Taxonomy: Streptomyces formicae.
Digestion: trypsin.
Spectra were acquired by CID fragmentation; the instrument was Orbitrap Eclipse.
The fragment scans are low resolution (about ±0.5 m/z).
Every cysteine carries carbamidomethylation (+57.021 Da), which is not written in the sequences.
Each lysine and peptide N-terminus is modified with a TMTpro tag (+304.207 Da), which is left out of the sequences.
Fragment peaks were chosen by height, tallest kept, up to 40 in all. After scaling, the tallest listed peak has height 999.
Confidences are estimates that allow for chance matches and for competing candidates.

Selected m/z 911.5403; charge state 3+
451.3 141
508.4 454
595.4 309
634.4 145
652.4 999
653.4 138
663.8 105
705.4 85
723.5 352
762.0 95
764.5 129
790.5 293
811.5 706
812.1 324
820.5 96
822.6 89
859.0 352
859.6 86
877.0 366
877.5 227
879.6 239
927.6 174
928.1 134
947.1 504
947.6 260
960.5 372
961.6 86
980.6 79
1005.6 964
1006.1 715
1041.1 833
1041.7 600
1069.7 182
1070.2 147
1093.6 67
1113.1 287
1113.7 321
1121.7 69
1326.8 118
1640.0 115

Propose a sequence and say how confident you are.
NVDVDIPLGVLTVITGVAGSGK
Certainty: high

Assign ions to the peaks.
451.3 [y1], 508.4 [y2], 595.4 [y3], 634.4 [y4-H2O], 652.4 [y4], 653.4 [y4 M+1], 663.8 [b10++], 705.4 [y5-H2O], 723.5 [y5], 762.0 [b12-H2O++], 811.5 [b13-H2O++], 820.5 [b13++], 822.6 [y6], 877.0 [b14++], 879.6 [y7], 927.6 [b15++], 947.1 [b16-H2O++], 960.5 [b6], 961.6 [b6 M+1], 980.6 [y8], 1005.6 [b17++], 1041.1 [b18++], 1069.7 [b19++], 1093.6 [y9], 1113.1 [b20++], 1326.8 [b10], 1640.0 [b13]